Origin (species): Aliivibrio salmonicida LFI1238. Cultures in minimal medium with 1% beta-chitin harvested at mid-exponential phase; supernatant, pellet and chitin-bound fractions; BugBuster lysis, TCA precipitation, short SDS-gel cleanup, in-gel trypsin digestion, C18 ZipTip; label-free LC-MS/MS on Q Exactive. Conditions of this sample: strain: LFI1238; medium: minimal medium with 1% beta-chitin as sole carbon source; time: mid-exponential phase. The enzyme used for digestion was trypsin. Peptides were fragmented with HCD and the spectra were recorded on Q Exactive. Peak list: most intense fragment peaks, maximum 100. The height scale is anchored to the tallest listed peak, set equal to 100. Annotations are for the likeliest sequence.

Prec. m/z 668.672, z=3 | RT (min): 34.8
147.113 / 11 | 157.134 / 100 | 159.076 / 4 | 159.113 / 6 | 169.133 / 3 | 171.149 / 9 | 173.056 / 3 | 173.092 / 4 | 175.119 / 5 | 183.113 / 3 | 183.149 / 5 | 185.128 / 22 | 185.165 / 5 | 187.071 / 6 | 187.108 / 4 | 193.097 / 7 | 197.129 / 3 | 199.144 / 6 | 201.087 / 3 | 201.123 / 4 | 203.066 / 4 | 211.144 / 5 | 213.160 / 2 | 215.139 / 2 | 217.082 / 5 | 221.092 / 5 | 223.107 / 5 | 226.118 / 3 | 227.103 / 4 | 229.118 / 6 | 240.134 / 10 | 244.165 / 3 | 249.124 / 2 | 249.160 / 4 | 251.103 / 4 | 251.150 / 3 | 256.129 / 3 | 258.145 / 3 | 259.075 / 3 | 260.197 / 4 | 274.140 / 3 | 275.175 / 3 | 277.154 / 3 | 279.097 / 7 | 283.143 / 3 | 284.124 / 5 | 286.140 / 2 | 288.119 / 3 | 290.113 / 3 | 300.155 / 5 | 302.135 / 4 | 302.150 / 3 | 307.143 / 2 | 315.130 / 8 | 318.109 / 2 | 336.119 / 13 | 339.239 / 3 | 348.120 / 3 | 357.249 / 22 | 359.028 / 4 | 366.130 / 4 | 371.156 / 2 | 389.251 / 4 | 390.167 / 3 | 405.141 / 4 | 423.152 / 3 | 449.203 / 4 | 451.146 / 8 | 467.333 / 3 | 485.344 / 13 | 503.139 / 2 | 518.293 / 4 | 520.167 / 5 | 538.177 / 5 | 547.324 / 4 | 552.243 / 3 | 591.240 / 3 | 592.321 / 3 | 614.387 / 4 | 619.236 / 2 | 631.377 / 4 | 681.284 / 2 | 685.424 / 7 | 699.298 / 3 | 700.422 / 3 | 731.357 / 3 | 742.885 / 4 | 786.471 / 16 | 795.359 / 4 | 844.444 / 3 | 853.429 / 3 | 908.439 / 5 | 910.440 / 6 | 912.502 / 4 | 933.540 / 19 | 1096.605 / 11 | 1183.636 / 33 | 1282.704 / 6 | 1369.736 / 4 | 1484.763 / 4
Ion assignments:
- y1, 147.11
- a2, 157.13
- int. SV-CO, 159.11
- int. DG, 173.06
- int. TA, 173.09
- int. PL-CO, 183.15
- b2, 185.13
- int. SV, 187.11
- int. GY-CO, 193.10
- int. AE, 201.09
- int. ID-CO, 201.12
- int. DS, 203.07
- int. PL, 211.14
- int. GY, 221.09
- int. SY-CO, 223.11
- int. ID, 229.12
- int. EK-H2O, 240.13
- int. FT, 249.12
- int. SY, 251.10
- int. SVS-H2O, 256.13
- int. EK, 258.15
- y2, 260.20
- int. SVS, 274.14
- int. YD, 279.10
- int. DSV-H2O, 284.12
- int. IDG, 286.14
- b3, 300.16
- int. DSV, 302.14
- int. DGY, 336.12
- y3-H2O, 339.24
- int. YDS-H2O, 348.12
- y3, 357.25
- int. YDS, 366.13
- int. GYDS, 423.15
- int. IDGY, 449.20
- int. DGYD, 451.15
- y4-H2O, 467.33
- y4, 485.34
- y10^2, 592.32
- y5, 614.39
- y6, 685.42
- y13^2, 742.89
- y7, 786.47
- y16^2, 910.44
- y8, 933.54
- y9, 1096.61
- y10, 1183.64
- y11, 1282.70
- y12, 1369.74
- y13, 1484.76
Peptide candidates:
1. AIDGYDSVSYFTAEKPLK, almost certain, 99%
PTMs: none; Chemical formula: C92H138N20O30; Intensity explained: 70%; Bond coverage: 15 of 17; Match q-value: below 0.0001; Protein: YHS domain-containing protein (VSAL_I0413, B6ELN5); Observed mass: 2002.994 Da